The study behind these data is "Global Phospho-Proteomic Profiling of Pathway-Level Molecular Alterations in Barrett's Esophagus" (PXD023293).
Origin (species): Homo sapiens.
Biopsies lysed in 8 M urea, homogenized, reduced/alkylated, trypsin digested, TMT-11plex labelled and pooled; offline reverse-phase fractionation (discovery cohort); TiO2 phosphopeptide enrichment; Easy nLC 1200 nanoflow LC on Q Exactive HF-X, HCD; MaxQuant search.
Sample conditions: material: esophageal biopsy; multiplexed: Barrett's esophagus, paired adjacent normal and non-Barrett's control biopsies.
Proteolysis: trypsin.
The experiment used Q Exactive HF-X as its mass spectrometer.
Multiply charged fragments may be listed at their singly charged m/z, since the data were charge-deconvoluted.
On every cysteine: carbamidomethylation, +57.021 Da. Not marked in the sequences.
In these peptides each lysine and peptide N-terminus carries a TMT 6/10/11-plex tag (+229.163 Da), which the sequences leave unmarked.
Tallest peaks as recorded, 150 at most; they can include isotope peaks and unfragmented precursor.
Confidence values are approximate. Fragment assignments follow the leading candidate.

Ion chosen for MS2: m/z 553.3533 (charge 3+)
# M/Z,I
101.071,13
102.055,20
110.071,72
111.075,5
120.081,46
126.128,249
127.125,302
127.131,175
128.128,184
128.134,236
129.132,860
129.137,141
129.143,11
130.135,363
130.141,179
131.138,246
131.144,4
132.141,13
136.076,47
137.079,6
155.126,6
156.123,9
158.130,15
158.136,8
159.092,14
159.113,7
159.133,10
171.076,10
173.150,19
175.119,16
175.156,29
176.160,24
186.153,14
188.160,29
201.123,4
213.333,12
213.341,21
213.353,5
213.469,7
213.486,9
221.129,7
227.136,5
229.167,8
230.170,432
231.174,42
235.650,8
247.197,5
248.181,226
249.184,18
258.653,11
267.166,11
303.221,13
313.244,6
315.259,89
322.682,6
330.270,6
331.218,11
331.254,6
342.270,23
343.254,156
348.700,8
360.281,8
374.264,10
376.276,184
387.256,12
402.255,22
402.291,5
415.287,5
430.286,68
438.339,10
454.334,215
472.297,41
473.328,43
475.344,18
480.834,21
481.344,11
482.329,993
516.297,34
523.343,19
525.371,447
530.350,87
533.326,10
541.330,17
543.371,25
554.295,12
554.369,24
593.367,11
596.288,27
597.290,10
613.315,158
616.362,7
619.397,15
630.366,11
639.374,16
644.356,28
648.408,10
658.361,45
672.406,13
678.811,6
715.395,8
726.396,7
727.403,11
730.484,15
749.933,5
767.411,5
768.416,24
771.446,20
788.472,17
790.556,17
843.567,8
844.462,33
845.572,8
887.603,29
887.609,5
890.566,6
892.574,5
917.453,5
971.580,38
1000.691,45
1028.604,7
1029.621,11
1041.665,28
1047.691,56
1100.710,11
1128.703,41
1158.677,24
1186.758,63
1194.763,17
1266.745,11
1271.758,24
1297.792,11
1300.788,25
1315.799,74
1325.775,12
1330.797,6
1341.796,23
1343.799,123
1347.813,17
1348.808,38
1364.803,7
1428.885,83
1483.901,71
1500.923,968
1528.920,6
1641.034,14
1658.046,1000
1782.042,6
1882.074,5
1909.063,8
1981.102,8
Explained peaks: 102.055 -> immonium E, 126.128 -> reporter ion, 127.125 -> reporter ion, 127.131 -> reporter ion, 128.128 -> reporter ion, 128.134 -> reporter ion, 129.132 -> reporter ion, 129.137 -> reporter ion, 129.143 -> reporter ion, 130.135 -> reporter ion, 130.141 -> reporter ion, 131.138 -> reporter ion, 131.144 -> reporter ion, 132.141 -> reporter ion iso1, 230.170 -> intact tag, 231.174 -> intact tag iso1, 315.259 -> a1, 343.254 -> b1, 376.276 -> y1, 472.297 -> b2, 473.328 -> y2, 530.350 -> y3, 593.367 -> b7²⁺, 630.366 -> a4, 658.361 -> b4, 771.446 -> b5, 887.603 -> y4, 1000.691 -> y5, 1100.710 -> a6, 1128.703 -> b6, 1186.758 -> y7, 1297.792 -> y8-H2O, 1315.799 -> y8, 1658.046 -> prec
Leading candidate: LEGELKGPK
Estimated confidence: 0.90
Could also be: none
Mods: only the fixed ones
Calculated monoisotopic mass: 1657.0383 Da
Share of listed intensity explained: 52%
Bonds covered: 7 of 8
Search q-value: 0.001
Protein: Neuroblast differentiation-associated protein AHNAK (AHNAK, Q09666)
Species: Homo sapiens
Measured neutral mass: 1657.038 Da
Residues the ladder does not order: G3-E4